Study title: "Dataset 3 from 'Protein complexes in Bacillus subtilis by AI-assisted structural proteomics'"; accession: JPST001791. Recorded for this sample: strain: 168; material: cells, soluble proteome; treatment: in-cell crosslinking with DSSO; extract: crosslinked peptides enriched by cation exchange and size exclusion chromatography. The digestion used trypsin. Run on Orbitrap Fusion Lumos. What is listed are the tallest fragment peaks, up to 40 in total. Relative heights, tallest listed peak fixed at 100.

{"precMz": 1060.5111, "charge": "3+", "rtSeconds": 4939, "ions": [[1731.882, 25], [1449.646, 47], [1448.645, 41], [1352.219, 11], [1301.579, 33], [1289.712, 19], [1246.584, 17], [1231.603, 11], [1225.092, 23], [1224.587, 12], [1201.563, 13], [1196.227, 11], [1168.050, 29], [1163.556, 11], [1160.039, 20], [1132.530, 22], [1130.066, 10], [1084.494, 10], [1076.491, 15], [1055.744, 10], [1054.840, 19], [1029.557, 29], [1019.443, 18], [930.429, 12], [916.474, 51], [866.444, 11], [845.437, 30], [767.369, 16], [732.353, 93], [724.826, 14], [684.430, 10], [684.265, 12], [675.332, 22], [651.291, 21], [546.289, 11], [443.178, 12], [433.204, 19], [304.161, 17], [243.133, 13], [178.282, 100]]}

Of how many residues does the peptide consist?
Its length is 27 residues.

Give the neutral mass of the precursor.
3178.511 Da, where the mass equals 3 times (m/z − 1.00728).

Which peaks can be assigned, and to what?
{"304.161": "y2", "433.204": "y3", "546.289": "y4", "675.332": "y5", "732.353": "y6", "845.437": "y7", "916.474": "y8", "1029.557": "y9", "1289.712": "y11", "1731.882": "y15", "866.444": "y15++", "767.369": "b7", "930.429": "b8", "1301.579": "b11", "651.291": "b11++", "1448.645": "b12", "724.826": "b12++", "1019.443": "b17++", "1132.530": "b19++", "1168.050": "b20++", "1224.587": "b21++", "1054.840": "precursor-NH3+++", "243.133": "int EL", "443.178": "int PESE", "1225.092": "b21++ 13C", "1449.646": "b12 13C"}

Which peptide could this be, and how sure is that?
HIASQTEYENQFPESEFLLALGELEER
ID confidence: firm

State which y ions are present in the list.
y2, y3, y4, y5, y6, y7, y8, y9, y11 and y15.

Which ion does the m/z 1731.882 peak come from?
For m/z 1731.882, the assignment is y15: the last 15 residues (PESEFLLALGELEER), charge 1+.

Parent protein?
ATP-dependent RecD2 DNA helicase (recD2, O34481), residues 315 to 341.